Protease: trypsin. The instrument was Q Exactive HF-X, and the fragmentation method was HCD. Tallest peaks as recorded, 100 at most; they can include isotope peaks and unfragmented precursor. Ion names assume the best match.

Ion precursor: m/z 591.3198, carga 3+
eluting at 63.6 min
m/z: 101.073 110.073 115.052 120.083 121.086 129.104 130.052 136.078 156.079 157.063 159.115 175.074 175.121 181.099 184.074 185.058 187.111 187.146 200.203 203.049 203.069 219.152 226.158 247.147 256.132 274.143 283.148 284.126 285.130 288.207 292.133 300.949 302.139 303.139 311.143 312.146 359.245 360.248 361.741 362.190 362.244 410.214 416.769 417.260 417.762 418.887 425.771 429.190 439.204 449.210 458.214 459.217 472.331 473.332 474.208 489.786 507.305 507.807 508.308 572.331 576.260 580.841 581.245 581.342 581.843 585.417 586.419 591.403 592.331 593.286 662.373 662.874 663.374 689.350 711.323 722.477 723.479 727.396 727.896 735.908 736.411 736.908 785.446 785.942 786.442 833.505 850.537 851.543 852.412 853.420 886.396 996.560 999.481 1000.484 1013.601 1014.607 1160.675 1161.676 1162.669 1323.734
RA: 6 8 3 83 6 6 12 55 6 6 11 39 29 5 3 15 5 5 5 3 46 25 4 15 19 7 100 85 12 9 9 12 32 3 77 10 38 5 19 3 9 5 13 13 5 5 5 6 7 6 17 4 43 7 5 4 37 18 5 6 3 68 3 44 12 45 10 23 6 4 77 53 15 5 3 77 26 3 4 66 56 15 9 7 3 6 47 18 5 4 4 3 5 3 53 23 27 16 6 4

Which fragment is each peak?
175.121 y1
288.207 y2
359.245 y3
472.331 y4
585.417 y5
722.477 y6
361.741 y6^2
850.537 y7
425.771 y7^2
1013.601 y8
507.305 y8^2
1160.675 y9
580.841 y9^2
1323.734 y10
662.373 y10^2
735.908 y11^2
785.446 y12^2
203.069 b2
302.139 b3
449.210 b4
833.505 y7-NH3
417.260 y7-NH3^2
572.331 y9-NH3^2
727.396 y11-NH3^2
185.058 b2-H2O
284.126 b3-H2O
175.074 a2
274.143 a3
159.115 internal SV-CO
187.111 internal SV
219.152 internal VF-CO
247.147 internal VF
283.148 internal FY-CO
292.133 internal YQ
311.143 internal FY
410.214 internal VFY
429.190 internal YQH
439.204 internal FYQ
458.214 internal FYF
474.208 internal YFY
101.073 imm. Q
110.073 imm. H
120.083 imm. F
136.078 imm. Y
121.086 imm. F+i
285.130 b3-H2O+i
303.139 b3+i
312.146 internal FY+i
360.248 y3+i
362.244 y6^2+i
417.762 y7-NH3^2+i
459.217 internal FYF+i
473.332 y4+i
507.807 y8^2+i
508.308 y8^2+2i
581.342 y9^2+i
581.843 y9^2+2i
586.419 y5+i
662.874 y10^2+i
663.374 y10^2+2i
723.479 y6+i
727.896 y11-NH3^2+i
736.411 y11^2+i
736.908 y11^2+2i
785.942 y12^2+i
786.442 y12^2+2i
851.543 y7+i
1014.607 y8+i
1161.676 y9+i

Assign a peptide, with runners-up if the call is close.
DSVFYFYQHLIALR - almost certain, 99%

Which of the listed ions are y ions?
y1, y2, y3, y4, y5, y6, y7, y8, y9, y10, y11 and y12.